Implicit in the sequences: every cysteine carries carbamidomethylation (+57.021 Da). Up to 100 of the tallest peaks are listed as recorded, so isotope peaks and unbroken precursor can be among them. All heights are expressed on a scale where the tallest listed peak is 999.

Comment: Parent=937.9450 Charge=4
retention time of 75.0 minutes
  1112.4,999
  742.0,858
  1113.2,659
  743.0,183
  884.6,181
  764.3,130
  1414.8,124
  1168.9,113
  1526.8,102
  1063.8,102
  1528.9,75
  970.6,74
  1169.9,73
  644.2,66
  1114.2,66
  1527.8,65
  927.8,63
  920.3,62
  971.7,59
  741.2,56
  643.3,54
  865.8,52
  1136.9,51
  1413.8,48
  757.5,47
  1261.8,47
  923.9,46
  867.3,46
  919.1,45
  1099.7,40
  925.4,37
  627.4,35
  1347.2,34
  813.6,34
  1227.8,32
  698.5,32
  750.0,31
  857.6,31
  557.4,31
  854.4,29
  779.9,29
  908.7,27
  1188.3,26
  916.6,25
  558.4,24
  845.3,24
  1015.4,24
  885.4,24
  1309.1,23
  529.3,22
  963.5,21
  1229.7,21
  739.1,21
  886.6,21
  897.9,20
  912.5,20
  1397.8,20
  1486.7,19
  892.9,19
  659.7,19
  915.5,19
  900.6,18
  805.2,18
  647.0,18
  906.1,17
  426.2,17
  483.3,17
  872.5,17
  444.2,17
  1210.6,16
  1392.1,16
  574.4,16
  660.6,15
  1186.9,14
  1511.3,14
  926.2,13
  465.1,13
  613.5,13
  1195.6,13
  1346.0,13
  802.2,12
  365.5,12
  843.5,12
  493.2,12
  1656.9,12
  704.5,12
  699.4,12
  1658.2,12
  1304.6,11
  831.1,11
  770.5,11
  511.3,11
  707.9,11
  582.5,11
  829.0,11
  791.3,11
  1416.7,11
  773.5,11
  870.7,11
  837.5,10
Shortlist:
1) VGANGEVETLEQGELPPQEDPSWQKDPDYQPPAK [0.90]
Formula: C164H246N42O59 | Precursor error: -0.8 ppm | Intensity explained: 49% | Backbone bonds with an ion: 8 of 33 | Protein's organism: Homo sapiens
Annotation: b7 (627.4), y19+++ (742.0), b15++ (764.3), b9 (857.6), y23+++ (884.6), b10 (970.6), b10 13C (971.7), y18++ (1063.8), b11 (1099.7), y19++ (1112.4), y20++ (1168.9), b12 (1227.8), y22++ (1261.8), b14 (1413.8), b15 (1526.8), b15 13C (1527.8)

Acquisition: Sample species: Homo sapiens. Sample details: strain: HEK293T; material: cells; genotype: transient expression of SFB-tagged CTCF; treatment: untreated; dose: 0 Gy; extract: SFB tandem affinity pull-down (streptavidin, S-protein), in-gel trypsin digest. For digestion, trypsin was used. Note that the data were acquired on Orbitrap Fusion Lumos with CID fragmentation. MS2 resolution: low (0.5 m/z tolerance).